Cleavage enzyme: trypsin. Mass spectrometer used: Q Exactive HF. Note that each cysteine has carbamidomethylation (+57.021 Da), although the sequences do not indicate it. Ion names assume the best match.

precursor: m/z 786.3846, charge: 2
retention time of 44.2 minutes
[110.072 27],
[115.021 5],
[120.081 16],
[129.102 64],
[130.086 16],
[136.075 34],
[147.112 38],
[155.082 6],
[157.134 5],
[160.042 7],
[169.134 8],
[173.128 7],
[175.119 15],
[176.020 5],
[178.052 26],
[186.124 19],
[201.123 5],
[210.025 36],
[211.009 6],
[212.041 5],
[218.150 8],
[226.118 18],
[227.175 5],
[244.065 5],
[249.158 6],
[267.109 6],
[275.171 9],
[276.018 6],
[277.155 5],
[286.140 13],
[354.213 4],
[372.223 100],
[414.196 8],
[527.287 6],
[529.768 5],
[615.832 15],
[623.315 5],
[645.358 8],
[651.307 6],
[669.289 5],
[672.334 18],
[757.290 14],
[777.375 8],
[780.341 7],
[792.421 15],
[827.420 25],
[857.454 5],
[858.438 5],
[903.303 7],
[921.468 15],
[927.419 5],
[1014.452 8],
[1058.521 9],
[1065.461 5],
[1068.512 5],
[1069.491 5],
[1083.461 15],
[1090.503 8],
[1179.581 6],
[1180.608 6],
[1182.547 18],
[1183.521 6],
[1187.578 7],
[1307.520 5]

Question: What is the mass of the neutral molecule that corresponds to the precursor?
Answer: By the relation M = (m/z − 1.00728) × 2, M is 1570.755 Da.

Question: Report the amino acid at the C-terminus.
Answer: Lysine, K.

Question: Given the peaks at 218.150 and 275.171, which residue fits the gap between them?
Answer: The step is 57.021; glycine (G) has residue mass 57.021 and matches it.

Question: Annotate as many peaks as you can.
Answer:
y4+: 372.223
y1-H2O+: 129.102
y1+: 147.112
H immonium: 110.072
PGA internal: 226.118
y13++: 672.334
b11-H2O+: 1182.547
F immonium: 120.081
y1-NH3+: 130.086
y9+: 921.468
y8+: 792.421
b10-H2O+: 1083.461
b3+: 286.140
y3+: 275.171
y10+: 1058.521
y2+: 218.150
p-H2O++: 777.375
y7+: 645.358
b9+: 1014.452
y11+: 1187.578
b7+: 780.341
b6+: 651.307
EH internal: 267.109
PG internal: 155.082
b8+: 927.419
y10++: 529.768
a2+: 201.123
a6+: 623.315
y4-H2O+: 354.213

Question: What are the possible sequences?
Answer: IDGVEHEFSSVPGAK
Certainty: good, 90%
Other contenders: n/a

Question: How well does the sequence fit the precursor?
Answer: m/z (calc) = 786.3886; error = -5.1 ppm.

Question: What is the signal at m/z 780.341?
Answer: That's b7+ at m/z 780.341, in other words the first 7 residues (IDGVEHE), charge 1+.